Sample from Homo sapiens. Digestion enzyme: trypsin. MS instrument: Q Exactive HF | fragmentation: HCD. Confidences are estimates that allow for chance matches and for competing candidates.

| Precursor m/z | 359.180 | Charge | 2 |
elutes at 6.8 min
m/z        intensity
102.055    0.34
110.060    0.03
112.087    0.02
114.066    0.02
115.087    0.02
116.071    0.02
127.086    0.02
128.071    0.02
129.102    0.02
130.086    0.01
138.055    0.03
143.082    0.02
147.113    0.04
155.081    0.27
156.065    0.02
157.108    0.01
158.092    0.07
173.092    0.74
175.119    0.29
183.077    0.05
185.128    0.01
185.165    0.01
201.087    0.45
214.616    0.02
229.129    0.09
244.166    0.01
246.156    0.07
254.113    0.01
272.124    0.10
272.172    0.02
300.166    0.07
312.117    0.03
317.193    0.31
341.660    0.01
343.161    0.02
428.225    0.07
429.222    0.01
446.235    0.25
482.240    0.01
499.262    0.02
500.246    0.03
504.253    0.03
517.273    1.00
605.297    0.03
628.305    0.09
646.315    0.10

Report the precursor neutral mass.
By the relation M = (m/z − 1.00728) × 2, M is 716.345 Da.

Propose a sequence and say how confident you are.
AEAEAAR
How sure: confident, 99%
Lower-ranked matches: none close

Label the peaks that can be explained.
102.055 Imm-E, 112.087 Imm-R-NH3, 115.087 internal AA-CO, 143.082 internal AA, 157.108 y1-H2O, 158.092 y1-NH3, 173.092 a2, 175.119 y1, 183.077 b2-H2O, 201.087 b2, 214.616 y4-H2O^2+, 229.129 y2-NH3, 246.156 y2, 254.113 b3-H2O, 272.124 b3, 300.166 y3-NH3, 317.193 y3, 343.161 internal AEAA, 428.225 y4-H2O, 446.235 y4, 499.262 y5-H2O, 500.246 y5-NH3, 517.273 y5, 628.305 y6-H2O, 646.315 y6

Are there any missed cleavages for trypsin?
Zero missed sites.